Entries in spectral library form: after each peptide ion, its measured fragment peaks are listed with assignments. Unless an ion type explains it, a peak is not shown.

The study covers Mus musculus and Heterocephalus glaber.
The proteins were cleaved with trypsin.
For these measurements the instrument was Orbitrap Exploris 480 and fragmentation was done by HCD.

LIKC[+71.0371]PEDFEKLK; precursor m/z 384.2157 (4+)
m/z=120.081; rel_int=433; ion=imm F
m/z=129.102; rel_int=1000; ion=y1-H2O
m/z=130.087; rel_int=99; ion=y1-NH3
m/z=147.114; rel_int=167; ion=y1
m/z=199.181; rel_int=267; ion=a2
m/z=260.198; rel_int=89; ion=y2
m/z=303.148; rel_int=130; ion=int KC[+71.0371]
m/z=332.707; rel_int=138; ion=y5++
m/z=388.293; rel_int=147; ion=y3
m/z=474.254; rel_int=181; ion=y11+++
m/z=499.329; rel_int=170; ion=y4-H2O
m/z=503.266; rel_int=257; ion=y8++
m/z=517.336; rel_int=305; ion=y4
m/z=581.781; rel_int=145; ion=y9-NH3++
m/z=590.290; rel_int=223; ion=y9++
m/z=654.332; rel_int=122; ion=y10++
m/z=664.403; rel_int=183; ion=y5
m/z=779.436; rel_int=225; ion=y6
m/z=1005.528; rel_int=238; ion=y8
Assignment confidence: very likely, 90%

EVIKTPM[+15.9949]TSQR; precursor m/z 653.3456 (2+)
m/z=129.114; rel_int=41; ion=imm R
m/z=175.119; rel_int=49; ion=y1
m/z=201.124; rel_int=313; ion=a2
m/z=211.108; rel_int=74; ion=b2-H2O
m/z=229.119; rel_int=507; ion=b2
m/z=242.187; rel_int=259; ion=int IK
m/z=342.205; rel_int=83; ion=b3
m/z=343.234; rel_int=40; ion=int IKT
m/z=368.175; rel_int=138; ion=y6++
m/z=390.211; rel_int=64; ion=y3
m/z=418.702; rel_int=63; ion=y7++
m/z=450.750; rel_int=50; ion=y8-CH4SO++
m/z=470.299; rel_int=67; ion=b4
m/z=474.242; rel_int=32; ion=int KTPM[+15.9949]
m/z=482.747; rel_int=186; ion=y8++
m/z=530.283; rel_int=66; ion=y9-H2O++
m/z=539.290; rel_int=132; ion=y9++
m/z=553.339; rel_int=150; ion=b5-H2O
m/z=571.344; rel_int=203; ion=b5
m/z=621.349; rel_int=254; ion=precursor-CH4SO++
m/z=644.340; rel_int=183; ion=precursor-H2O++
m/z=671.347; rel_int=775; ion=y6-CH4SO
m/z=735.347; rel_int=1000; ion=y6
m/z=772.396; rel_int=526; ion=y7-CH4SO
m/z=818.391; rel_int=89; ion=y7-H2O
m/z=836.394; rel_int=660; ion=y7
m/z=900.490; rel_int=333; ion=y8-CH4SO
m/z=964.490; rel_int=348; ion=y8
m/z=1013.574; rel_int=153; ion=y9-CH4SO
m/z=1077.573; rel_int=172; ion=y9
Assignment confidence: near certain, 99%

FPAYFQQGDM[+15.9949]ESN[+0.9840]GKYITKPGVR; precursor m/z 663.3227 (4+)
m/z=120.081; rel_int=388; ion=imm F
m/z=136.076; rel_int=154; ion=imm Y
m/z=175.119; rel_int=109; ion=y1
m/z=217.134; rel_int=136; ion=a2
m/z=245.130; rel_int=132; ion=b2
m/z=332.162; rel_int=165; ion=int PAY
m/z=428.262; rel_int=1000; ion=y4
m/z=451.233; rel_int=177; ion=a4
m/z=467.280; rel_int=117; ion=y8++
m/z=479.230; rel_int=297; ion=b4
m/z=556.359; rel_int=139; ion=y5
m/z=559.838; rel_int=275; ion=y10++
m/z=617.351; rel_int=356; ion=y11++
m/z=626.301; rel_int=154; ion=b5
m/z=657.406; rel_int=486; ion=y6
m/z=660.867; rel_int=437; ion=y12++
m/z=716.384; rel_int=145; ion=y13-H2O++
m/z=725.392; rel_int=228; ion=y13++
m/z=754.358; rel_int=219; ion=b6
m/z=770.492; rel_int=295; ion=y7
m/z=852.930; rel_int=115; ion=y16-CH4SO++
m/z=884.936; rel_int=128; ion=y16++
m/z=933.556; rel_int=265; ion=y8
m/z=1054.462; rel_int=169; ion=b9
Assignment confidence: near certain, 99%